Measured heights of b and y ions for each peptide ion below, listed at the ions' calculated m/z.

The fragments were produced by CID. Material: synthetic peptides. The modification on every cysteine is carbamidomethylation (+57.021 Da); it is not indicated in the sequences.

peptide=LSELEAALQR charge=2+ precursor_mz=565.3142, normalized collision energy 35
175.12:11 [y1]
201.12:8 [b2]
279.67:2 [y5++]
303.18:31 [y2]
330.17:17 [b3]
344.19:11 [y6++]
400.73:8 [y7++]
416.26:44 [y3]
443.25:29 [b4]
465.26:33 [y8++]
487.30:66 [y4]
508.77:45 [y9++]
558.34:100 [y5]
572.29:3 [b5]
643.33:20 [b6]
687.38:62 [y6]
714.37:27 [b7]
800.46:39 [y7]
827.45:21 [b8]
929.51:36 [y8]
955.51:25 [b9]
1016.54:1 [y9]

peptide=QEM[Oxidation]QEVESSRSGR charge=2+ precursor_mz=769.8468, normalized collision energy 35
319.17:2 [y3]
641.30:10 [y11++]
649.34:4 [y6]
761.31:100 [b6]
877.45:3 [y8]

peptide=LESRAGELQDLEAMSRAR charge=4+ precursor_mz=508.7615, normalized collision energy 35
243.13:6 [b2]
243.64:1 [b4++]
346.19:3 [y6++]
372.19:1 [b7++]
392.86:2 [y10+++]
410.71:4 [y7++]
428.73:3 [b8++]
430.56:5 [y11+++]
467.25:10 [y8++]
492.76:4 [b9++]
524.76:29 [y9++]
550.27:3 [b10++]
588.79:21 [y10++]
597.30:100 [y16+++]
614.33:2 [b6]
640.32:37 [y17+++]
645.34:3 [y11++]
743.37:6 [b7]
856.45:2 [b8]

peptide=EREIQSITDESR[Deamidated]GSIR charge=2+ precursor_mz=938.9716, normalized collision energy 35
286.15:1 [b2]
375.24:9 [y3]
415.19:4 [b3]
432.26:68 [y4]
528.28:3 [b4]
656.34:3 [b5]
676.37:14 [y6]
731.88:1 [y13++]
743.37:3 [b6]
805.42:53 [y7]
851.92:2 [b15++]
856.45:4 [b7]
874.45:39 [y15++]
920.44:16 [y8]
957.50:3 [b8]
1021.49:4 [y9]
1072.53:100 [b9]
1134.57:2 [y10]
1201.57:21 [b10]
1221.61:2 [y11]
1288.60:2 [b11]
1349.67:1 [y12]
1445.69:2 [b12]
1462.75:2 [y13]
1591.79:2 [y14]
1702.82:3 [b15]

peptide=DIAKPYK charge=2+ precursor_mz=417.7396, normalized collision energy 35
147.11:6 [y1]
229.12:21 [b2]
300.16:3 [b3]
303.68:6 [y5++]
310.18:1 [y2]
344.69:3 [b6++]
360.23:30 [y6++]
407.23:21 [y3]
428.25:1 [b4]
525.30:2 [b5]
535.32:11 [y4]
606.36:100 [y5]
688.37:10 [b6]

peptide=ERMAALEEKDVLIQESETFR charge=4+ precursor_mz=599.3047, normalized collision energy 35
320.16:2 [y5++]
322.19:6 [y2]
384.68:2 [y6++]
401.20:1 [b7++]
423.24:14 [y3]
448.71:21 [y7++]
462.57:4 [b12+++]
465.72:1 [b8++]
488.23:1 [b4]
500.27:33 [b13+++]
505.25:5 [y8++]
542.96:27 [b14+++]
552.28:13 [y4]
559.27:2 [b5]
561.79:1 [y9++]
574.96:1 [y14+++]
585.97:42 [b15+++]
614.98:6 [b16+++]
636.82:8 [b11++]
639.31:24 [y5]
657.99:3 [b17+++]
672.35:3 [b6]
691.68:10 [b18+++]
693.36:100 [b12++]
740.70:6 [b19+++]
749.90:89 [b13++]
768.35:29 [y6]
801.39:2 [b7]
813.93:25 [b14++]
861.93:1 [y14++]
878.45:14 [b15++]
896.41:9 [y7]
921.97:1 [b16++]
930.43:1 [b8]

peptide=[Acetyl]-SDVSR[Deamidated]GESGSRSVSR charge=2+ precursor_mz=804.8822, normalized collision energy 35
262.15:1 [y2]
344.15:3 [b3]
361.22:1 [y3]
374.71:1 [y7++]
431.18:1 [b4]
448.25:19 [y4]
581.26:1 [b11++]
588.26:1 [b5]
589.80:2 [y11++]
604.35:3 [y5]
624.78:2 [b12++]
633.31:5 [y12++]
645.28:1 [b6]
674.31:37 [b13++]
682.85:100 [y13++]
691.38:5 [y6]
717.83:5 [b14++]
740.36:8 [y14++]
774.33:93 [b7]
861.36:2 [b8]
1005.41:15 [b10]
1161.51:7 [b11]
1248.55:5 [b12]
1347.61:3 [b13]
1434.65:3 [b14]

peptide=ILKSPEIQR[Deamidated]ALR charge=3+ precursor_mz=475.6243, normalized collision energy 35
175.12:2 [y1]
227.18:28 [b2]
322.70:4 [y5++]
334.70:17 [b6++]
355.27:3 [b3]
359.24:4 [y3]
379.24:17 [y6++]
391.24:36 [b7++]
442.30:4 [b4]
443.76:2 [y7++]
455.27:38 [b8++]
516.33:13 [y4]
533.82:21 [b9++]
535.80:4 [y9++]
539.36:1 [b5]
569.33:44 [b10++]
599.85:100 [y10++]
625.88:67 [b11++]
644.38:20 [y5]
656.39:31 [y11++]
668.40:26 [b6]
757.47:5 [y6]
781.48:9 [b7]

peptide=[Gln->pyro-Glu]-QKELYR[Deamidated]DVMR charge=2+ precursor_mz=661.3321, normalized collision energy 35
240.13:11 [b2]
306.16:11 [y2]
323.17:2 [b5++]
369.18:12 [b3]
405.23:37 [y3]
459.22:1 [b7++]
482.26:27 [b4]
520.25:100 [y4]
541.77:1 [y8++]
574.28:1 [b9++]
645.32:32 [b5]
677.34:37 [y5]
802.41:4 [b6]
840.40:51 [y6]
917.44:18 [b7]
953.49:19 [y7]
1016.50:3 [b8]
1082.53:12 [y8]
1147.55:5 [b9]

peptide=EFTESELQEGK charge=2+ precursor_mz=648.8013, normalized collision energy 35
204.13:14 [y2]
277.12:7 [b2]
333.18:39 [y3]
378.17:4 [b3]
460.22:5 [y8++]
461.24:54 [y4]
507.21:8 [b4]
510.75:29 [y9++]
574.32:54 [y5]
584.28:8 [y10++]
594.24:5 [b5]
703.36:33 [y6]
723.28:4 [b6]
790.39:100 [y7]
836.37:9 [b7]
919.44:31 [y8]
964.43:12 [b8]
1020.48:44 [y9]
1093.47:9 [b9]
1150.49:3 [b10]